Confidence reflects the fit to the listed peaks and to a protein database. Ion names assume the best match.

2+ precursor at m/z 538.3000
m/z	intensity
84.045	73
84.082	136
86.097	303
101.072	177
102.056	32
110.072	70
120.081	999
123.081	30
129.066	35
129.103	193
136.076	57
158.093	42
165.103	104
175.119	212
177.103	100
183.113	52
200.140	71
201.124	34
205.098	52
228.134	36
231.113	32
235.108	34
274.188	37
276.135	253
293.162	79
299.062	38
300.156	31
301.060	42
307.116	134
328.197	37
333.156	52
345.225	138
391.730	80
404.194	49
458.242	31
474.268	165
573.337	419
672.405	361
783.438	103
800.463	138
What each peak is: 175.12 [y1], 274.19 [y2], 345.23 [y3], 474.27 [y4], 573.34 [y5], 672.41 [y6], 800.46 [y7], 129.07 [b2], 276.14 [b3], 404.19 [b4], 158.09 [y1-17], 328.20 [y3-17], 783.44 [y7-17], 391.73 [y7-18^2], 101.07 [a2], 177.10 [internal GF-28], 200.14 [internal QV-28], 205.10 [internal GF], 228.13 [internal QV], 300.16 [internal VEA], 333.16 [internal GFQ], 84.05 [immonium E-18], 102.06 [immonium E], 120.08 [immonium F]
Match: AGFQVVEAVR (prob. 0.99)
Modified residues: none
Formula: C48H78N14O14
Precursor mass error: +3.0 ppm
Share of listed intensity explained: 73%
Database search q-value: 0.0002
Protein match: Putative Universal stress protein UspA (NITMOv2_3819, A0A0K2GH77)
Stretches of unproven order: A1-G2

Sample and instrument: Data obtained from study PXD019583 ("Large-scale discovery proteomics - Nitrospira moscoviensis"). Taxon: Nitrospira moscoviensis. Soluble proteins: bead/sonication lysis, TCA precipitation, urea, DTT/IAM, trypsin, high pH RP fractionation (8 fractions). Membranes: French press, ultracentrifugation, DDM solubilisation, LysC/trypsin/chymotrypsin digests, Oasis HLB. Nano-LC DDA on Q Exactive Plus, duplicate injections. Recorded for this sample: strain: M-1; genome: NZ_CP011801.1; material: cells; medium: NOB mineral salts medium with nitrite; setting: membrane bioreactor, steady state; extract: membrane protein fraction (DDM solubilised). The proteins were cleaved with trypsin.